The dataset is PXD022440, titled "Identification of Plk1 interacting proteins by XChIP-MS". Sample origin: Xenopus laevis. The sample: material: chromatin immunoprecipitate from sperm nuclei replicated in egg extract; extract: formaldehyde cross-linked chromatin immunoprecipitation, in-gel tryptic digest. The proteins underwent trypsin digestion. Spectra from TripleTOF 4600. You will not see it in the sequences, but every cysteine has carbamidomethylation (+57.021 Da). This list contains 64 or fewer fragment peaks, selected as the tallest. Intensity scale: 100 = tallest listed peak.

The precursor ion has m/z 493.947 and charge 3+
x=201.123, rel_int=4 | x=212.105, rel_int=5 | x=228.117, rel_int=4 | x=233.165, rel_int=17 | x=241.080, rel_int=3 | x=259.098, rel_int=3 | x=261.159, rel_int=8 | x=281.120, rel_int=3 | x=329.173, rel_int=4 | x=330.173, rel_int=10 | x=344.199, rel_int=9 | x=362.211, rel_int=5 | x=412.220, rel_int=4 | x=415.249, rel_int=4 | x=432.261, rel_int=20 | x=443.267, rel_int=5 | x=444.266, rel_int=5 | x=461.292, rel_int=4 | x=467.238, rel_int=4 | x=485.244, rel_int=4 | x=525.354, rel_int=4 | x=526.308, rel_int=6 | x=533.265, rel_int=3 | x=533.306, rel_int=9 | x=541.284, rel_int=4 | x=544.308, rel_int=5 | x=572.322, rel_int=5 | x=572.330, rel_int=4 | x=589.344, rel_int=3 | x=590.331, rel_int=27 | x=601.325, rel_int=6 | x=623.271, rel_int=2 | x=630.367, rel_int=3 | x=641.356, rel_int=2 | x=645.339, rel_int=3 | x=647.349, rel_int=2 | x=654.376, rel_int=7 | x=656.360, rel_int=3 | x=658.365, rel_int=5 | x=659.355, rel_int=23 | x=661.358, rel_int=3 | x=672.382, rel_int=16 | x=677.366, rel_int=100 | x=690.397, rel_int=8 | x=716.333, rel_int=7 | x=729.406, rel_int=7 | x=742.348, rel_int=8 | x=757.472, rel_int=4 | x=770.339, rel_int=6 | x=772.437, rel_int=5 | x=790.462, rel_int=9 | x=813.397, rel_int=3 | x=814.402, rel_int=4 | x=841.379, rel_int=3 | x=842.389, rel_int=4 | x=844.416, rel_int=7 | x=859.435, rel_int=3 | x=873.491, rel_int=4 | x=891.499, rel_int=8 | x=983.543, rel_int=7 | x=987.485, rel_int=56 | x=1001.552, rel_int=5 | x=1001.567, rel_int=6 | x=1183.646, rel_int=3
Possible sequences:
- FITVQTISGTGSLR (0.99)
PTMs: none
Monoisotopic mass: 1478.8093 Da
Explained intensity: 51%
Neutral mass: 1478.819 Da
Fragment ions: 233.165 a2, 261.159 b2, 344.199 b3-H2O, 362.211 b3, 432.261 y4, 443.267 b4-H2O, 533.306 y5, 572.322 y6-H2O, 589.344 b5, 590.331 y6, 658.365 y13-NH3++, 659.355 y7-H2O, 672.382 b6-H2O, 677.366 y7, 772.437 y8-H2O, 873.491 y9-H2O, 891.499 y9, 1001.552 y10-H2O